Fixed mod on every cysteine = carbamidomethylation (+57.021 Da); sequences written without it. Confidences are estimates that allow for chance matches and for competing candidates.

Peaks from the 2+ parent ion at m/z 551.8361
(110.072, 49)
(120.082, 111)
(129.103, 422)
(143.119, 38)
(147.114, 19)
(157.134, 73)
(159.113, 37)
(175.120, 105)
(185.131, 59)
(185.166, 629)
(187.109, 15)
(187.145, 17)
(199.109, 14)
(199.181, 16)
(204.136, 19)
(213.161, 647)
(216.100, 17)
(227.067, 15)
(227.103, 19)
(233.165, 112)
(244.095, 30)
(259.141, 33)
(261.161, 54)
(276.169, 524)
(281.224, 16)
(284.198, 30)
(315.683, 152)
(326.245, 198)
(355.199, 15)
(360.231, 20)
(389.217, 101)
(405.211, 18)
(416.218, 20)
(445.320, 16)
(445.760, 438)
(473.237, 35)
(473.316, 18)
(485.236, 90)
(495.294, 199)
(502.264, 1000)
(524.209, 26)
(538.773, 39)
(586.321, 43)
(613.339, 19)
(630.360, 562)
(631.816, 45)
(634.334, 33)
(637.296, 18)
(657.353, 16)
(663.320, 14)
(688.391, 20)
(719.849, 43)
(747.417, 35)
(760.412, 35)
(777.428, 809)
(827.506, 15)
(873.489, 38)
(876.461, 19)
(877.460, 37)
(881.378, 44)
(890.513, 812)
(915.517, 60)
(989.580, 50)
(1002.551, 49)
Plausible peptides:
- LVLFKPETR - 99%
Chemical formula: C52H87N13O13 | Calculated mass: 1101.6546 Da | Precursor mass error: +2.7 ppm | Share of listed intensity explained: 82% | Cleavages seen: 8 of 8 | Protein match: Photoreceptor-specific nuclear receptor (NR2E3, Q9Y5X4) | Organism: Homo sapiens | Order not fixed by the main ion series: none
Peak labels: 502.264 -> y4+, 890.513 -> y7+, 777.428 -> y6+, 213.161 -> b2+, 185.166 -> a2+, 630.360 -> y5+, 276.169 -> y2+, 445.760 -> y7++, 495.294 -> y8++, 326.245 -> b3+, 315.683 -> y5++, 233.165 -> int LF-CO, 120.082 -> Imm-F, 175.120 -> y1+, 389.217 -> y6++, 485.236 -> y4-NH3+, 261.161 -> int LF, 989.580 -> y8+, 873.489 -> y7-NH3+, 259.141 -> y2-NH3+, 360.231 -> int VLF, 613.339 -> y5-NH3+, 227.103 -> int PE, 473.316 -> b4+, 405.211 -> y3+, 445.320 -> a4+, 355.199 -> int KPE, 827.506 -> b7+, 199.109 -> int PE-CO

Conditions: The specimen is from Homo sapiens. Peptide fragmentation: HCD.